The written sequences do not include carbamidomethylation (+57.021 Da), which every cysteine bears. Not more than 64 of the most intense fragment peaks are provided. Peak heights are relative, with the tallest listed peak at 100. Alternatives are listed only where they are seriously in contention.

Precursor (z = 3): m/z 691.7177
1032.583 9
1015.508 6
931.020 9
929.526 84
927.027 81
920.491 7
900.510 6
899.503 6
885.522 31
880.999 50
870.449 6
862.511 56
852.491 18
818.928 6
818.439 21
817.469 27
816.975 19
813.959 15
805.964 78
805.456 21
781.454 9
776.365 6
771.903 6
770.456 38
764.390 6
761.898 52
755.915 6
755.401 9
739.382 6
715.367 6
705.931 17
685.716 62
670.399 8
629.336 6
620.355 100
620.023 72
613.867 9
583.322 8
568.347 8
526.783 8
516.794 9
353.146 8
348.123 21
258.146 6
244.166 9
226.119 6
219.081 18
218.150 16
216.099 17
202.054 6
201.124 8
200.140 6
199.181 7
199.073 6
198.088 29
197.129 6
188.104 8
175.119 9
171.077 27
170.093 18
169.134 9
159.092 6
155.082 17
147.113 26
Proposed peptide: QSPGAANELLREYLVTLAK
Reliability: 99%
Mods: none
Mass error: +2.2 ppm
Matched intensity: 43%
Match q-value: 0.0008
Protein: Neuroblastoma amplified sequence (Nbas, E9Q411)
Organism: Mus musculus
Measured neutral mass: 2072.131 Da
Order not shown by the fragments: Q1-S2, N7-Y13, V15-L17
Peaks accounted for:
- y1+ +K, 147.11
- y2+ +A, 218.15
- y13++, 781.45
- y14++ +A, 816.98
- y15++ +A, 852.49
- y16++ +G, 881.00
- y17++ +P, 929.53
- y17+++, 620.02
- b2+ +QS, 216.10
- b13++, 715.37
- b14++ +L, 771.90
- y2-H2O+, 200.14
- y2-NH3+, 201.12
- b2-H2O+, 198.09
- b2-NH3+, 199.07
- b4-NH3+, 353.15
- a2+, 188.10
- precursor-H2O+++, 685.72
- internal PGA, 226.12
- y17+++ 13C, 620.36

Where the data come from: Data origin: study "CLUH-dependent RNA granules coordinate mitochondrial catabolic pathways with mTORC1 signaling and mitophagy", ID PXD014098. The origin of the sample is Mus musculus. Recorded for this sample: material: primary hepatocytes; genotype: liver-specific Cluh knockout. The protein sample was treated with trypsin for digestion. The instrument in this experiment was Q Exactive; ions were fragmented by HCD.